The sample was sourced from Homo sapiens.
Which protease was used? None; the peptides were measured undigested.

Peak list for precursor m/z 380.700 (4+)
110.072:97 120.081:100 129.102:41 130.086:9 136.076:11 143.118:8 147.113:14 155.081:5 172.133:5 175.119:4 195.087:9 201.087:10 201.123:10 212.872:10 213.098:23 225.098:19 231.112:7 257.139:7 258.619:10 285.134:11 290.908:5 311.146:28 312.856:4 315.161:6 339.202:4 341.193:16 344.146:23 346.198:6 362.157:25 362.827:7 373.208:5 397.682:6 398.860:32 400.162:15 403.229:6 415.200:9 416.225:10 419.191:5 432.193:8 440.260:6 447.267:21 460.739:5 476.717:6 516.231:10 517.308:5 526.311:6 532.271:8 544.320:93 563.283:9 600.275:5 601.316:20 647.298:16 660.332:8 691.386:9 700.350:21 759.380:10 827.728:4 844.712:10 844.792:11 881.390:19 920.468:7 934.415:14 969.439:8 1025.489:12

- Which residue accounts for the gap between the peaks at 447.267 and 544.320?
  A residue mass of 97.053, that of proline (P), matches the observed gap of 97.053.

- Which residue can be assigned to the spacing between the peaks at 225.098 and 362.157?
  Here the gap is 137.059, a match for histidine (H) with its residue mass of 137.059.

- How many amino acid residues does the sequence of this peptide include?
  Number of residues: 14.

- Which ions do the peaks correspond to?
  147.113 y1, 447.267 y4, 544.320 y5, 691.386 y6, 346.198 y6²⁺, 225.098 b2, 362.157 b3, 516.231 b5, 258.619 b5²⁺, 315.161 b6²⁺, 700.350 b7, 415.200 b8²⁺, 129.102 y1-H2O, 130.086 y1-NH3, 526.311 y5-H2O, 344.146 b3-H2O, 155.081 int PG, 201.087 int AE, 339.202 int PGIA, 341.193 int PSR, 110.072 H immonium, 120.081 F immonium

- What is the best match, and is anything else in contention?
  1. SHHPGIAEFPSRGK (firm)